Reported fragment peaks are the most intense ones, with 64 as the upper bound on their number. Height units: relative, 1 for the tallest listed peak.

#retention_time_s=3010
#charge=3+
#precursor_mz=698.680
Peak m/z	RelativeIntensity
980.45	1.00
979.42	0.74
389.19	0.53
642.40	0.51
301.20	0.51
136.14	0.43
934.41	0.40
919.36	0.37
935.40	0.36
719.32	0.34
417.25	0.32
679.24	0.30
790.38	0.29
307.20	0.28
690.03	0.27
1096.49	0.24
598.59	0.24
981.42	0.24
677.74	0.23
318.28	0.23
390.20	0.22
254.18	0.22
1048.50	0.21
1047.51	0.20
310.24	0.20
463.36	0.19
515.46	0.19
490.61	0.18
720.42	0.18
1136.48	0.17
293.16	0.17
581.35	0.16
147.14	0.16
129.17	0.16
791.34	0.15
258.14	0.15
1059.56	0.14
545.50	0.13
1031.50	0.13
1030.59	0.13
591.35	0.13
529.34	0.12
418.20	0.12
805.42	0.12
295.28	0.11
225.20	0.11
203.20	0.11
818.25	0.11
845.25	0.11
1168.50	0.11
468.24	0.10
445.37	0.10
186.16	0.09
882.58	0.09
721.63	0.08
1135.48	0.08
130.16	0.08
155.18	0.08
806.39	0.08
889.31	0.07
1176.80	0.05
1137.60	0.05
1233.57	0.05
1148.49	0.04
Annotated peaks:
y1 147.14
y2 307.20
y4 463.36
y5 591.35
y7 719.32
y8 790.38
y9 919.36
b1 186.16
b4 529.34
b5 642.40
b6 805.42
b7 934.41
b15++ 845.25
y1-H2O 129.17
y3-NH3 389.19
b11-H2O++ 679.24
y10 or b8 1047.51
Y immonium 136.14
y7 isotope 720.42
y8 isotope 791.34
b6 isotope 806.39
Best match: (+57.02)-KTQNIYELQEAGAQGVC(+57.02)K
ID confidence: 75%
Lower-ranked matches: K(+57.02)TQNIYELQEAGAQGVC(+57.02)K [15%]
Protein match: Vitellogenin 2 (vtg2, Q1MTC4)
Location: 146-163
Precursor neutral mass: 2093.018 Da

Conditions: Taxon: Danio rerio. Conditions of this sample: material: extracellular vesicles. For digestion, trypsin was used. Acquisition details: instrument LTQ Orbitrap, fragmentation HCD. MS2 resolution: low (0.5 m/z tolerance).